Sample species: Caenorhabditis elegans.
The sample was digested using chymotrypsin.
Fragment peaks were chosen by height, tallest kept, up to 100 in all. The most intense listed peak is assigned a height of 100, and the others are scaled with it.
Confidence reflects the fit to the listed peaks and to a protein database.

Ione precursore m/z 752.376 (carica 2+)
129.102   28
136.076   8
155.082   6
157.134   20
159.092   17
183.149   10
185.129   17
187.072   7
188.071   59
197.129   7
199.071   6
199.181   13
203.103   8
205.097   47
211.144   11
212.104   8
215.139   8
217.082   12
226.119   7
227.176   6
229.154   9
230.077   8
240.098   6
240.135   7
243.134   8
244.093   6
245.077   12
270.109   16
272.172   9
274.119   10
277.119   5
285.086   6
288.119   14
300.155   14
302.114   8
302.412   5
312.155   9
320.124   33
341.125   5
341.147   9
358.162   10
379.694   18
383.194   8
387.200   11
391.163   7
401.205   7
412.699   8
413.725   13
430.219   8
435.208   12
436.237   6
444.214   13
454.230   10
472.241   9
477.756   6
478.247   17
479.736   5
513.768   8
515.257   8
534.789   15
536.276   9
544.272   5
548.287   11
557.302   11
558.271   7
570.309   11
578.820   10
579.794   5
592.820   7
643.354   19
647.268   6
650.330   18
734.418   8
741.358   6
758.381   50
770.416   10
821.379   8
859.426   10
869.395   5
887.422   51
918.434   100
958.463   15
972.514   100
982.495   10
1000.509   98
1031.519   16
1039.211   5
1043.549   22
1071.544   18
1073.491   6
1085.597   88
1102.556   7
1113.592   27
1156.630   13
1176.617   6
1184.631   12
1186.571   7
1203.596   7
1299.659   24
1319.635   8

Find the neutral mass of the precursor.
Applying (m/z − 1.00728) × 2 yields 1502.737 Da.

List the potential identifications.
TERQKDELIADW
Estimated confidence: 99%

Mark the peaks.
159.092 W immonium, 203.103 a2+, 205.097 y1+, 300.155 internal-IAD, 302.114 y2-H2O+, 320.124 y2+, 358.162 internal-DEL, 379.694 b6++, 387.200 b3+, 391.163 y3+, 435.208 b7-H2O++, 444.214 b7++, 515.257 b4+, 557.302 b9++, 592.820 b10++, 643.354 b5+, 650.330 b11++, 741.358 b6-NH3+, 758.381 b6+, 859.426 a7+, 887.422 b7+, 972.514 a8+, 982.495 b8-H2O+, 1000.509 b8+, 1085.597 a9+, 1113.592 b9+, 1156.630 a10+, 1184.631 b10+, 1299.659 b11+

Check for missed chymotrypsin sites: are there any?
Yes, 1; the enzyme did not cut after L8.

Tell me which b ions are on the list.
b3, b4, b5, b6, b7, b8, b9, b10 and b11.